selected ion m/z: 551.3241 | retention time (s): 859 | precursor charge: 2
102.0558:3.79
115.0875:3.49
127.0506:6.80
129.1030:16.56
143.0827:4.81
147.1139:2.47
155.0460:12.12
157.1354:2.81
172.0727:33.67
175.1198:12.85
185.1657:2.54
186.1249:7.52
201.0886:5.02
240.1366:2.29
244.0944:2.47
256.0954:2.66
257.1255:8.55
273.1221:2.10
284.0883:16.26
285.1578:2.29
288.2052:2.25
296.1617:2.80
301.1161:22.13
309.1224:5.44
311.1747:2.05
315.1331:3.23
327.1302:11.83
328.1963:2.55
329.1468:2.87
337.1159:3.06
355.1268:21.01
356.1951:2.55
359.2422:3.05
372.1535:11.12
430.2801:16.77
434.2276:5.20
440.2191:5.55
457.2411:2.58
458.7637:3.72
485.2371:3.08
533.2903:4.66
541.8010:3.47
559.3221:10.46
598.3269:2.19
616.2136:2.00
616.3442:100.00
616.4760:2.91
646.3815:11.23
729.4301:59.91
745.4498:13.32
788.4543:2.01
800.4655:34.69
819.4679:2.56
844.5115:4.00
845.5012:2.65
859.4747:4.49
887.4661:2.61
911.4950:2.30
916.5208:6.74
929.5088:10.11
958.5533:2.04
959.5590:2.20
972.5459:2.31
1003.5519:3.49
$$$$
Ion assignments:
mz,ion
147.11,y1
434.23,y4
533.29,y5
646.38,y6
745.45,y7
844.51,y8
958.55,y9
143.08,b2
257.13,b3
356.20,b4
129.10,y1-H2O
115.09,a2
102.06,imm(E)
959.56,y9 isotope
Candidate: AANVVLVGTEK selected as M+1
Confidence: good
Other possibilities: none found
PTMs: none
Calculated mass: 1099.6237 Da
Bond coverage: 7 of 10
Observed mass: 1100.634 Da (M+1 peak)
Residues the ladder does not order: G8-E10
Looks chimeric with: GNEALGEAAIR, 2+, precursor 550.79. Ions: b2 172.07, y1 175.12, y2 288.21, b3 301.12, y3 359.24, b4 372.15, y4 430.28, b5 485.24, y5 559.32, y6 616.34, y7 729.43, y8 800.47, y9 929.51

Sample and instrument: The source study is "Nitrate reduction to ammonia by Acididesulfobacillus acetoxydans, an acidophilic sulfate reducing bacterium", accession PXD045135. Biological source: Acididesulfobacillus acetoxydans. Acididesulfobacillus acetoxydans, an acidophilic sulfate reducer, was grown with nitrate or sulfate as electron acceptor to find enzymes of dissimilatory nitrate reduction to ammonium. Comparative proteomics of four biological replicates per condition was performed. Sample conditions: strain: DSM 29876; material: cells; medium: anoxic basal medium with glycerol and yeast extract; time: mid-exponential phase; treatment: nitrate as electron acceptor (20 mM nitrate). Cleaved with trypsin. Spectra were recorded on Orbitrap Exploris 480 using HCD fragmentation.